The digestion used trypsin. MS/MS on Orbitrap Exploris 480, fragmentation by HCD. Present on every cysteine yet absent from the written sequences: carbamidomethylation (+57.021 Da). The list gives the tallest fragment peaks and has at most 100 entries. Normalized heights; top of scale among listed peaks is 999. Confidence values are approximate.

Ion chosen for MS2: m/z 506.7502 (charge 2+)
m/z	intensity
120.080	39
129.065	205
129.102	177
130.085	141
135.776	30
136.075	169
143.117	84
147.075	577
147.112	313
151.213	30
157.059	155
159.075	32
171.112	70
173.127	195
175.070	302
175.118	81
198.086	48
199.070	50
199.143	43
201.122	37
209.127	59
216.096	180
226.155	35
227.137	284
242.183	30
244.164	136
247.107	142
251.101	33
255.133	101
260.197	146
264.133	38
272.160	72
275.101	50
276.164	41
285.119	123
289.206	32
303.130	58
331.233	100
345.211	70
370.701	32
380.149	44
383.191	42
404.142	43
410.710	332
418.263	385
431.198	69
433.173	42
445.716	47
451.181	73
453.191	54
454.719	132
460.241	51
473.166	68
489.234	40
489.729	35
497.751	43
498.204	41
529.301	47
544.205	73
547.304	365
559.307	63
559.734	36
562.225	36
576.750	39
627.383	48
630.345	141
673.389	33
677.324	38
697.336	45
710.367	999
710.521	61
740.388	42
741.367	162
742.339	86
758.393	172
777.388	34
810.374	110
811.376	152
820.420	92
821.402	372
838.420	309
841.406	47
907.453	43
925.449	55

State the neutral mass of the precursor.
Subtract 1.00728 from the m/z and multiply the result by 2: 1011.486 Da.

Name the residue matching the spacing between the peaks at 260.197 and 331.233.
The separation is 71.036, consistent with alanine (A) at residue mass 71.037.

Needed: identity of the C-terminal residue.
K = lysine.

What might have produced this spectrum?
SSQYESALK
Estimated probability: 99%
Next best: nothing close

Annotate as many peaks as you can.
y1-H2O 129.102, y1-NH3 130.085, immonium Y 136.075, a2 147.075, y1 147.112, b2-H2O 157.059, SA internal 159.075, b2 175.070, SQ-H2O internal 198.086, y4-NH3^2+ 201.122, SQ internal 216.096, y2-H2O 242.183, y2 260.197, SAL internal 272.160, b3-H2O 285.119, b3 303.130, y3 331.233, y7-H2O^2+ 410.710, y4 418.263, YESA internal 451.181, y8-NH3^2+ 454.719, y5-H2O 529.301, y5 547.304, y6 710.367, y7-H2O 820.420, y7-NH3 821.402, y7 838.420, y8-H2O 907.453, y8 925.449

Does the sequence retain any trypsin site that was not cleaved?
The peptide contains none.

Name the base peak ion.
m/z 710.367 is y6: the last 6 residues (YESALK), charge 1+.

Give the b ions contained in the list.
b2 and b3.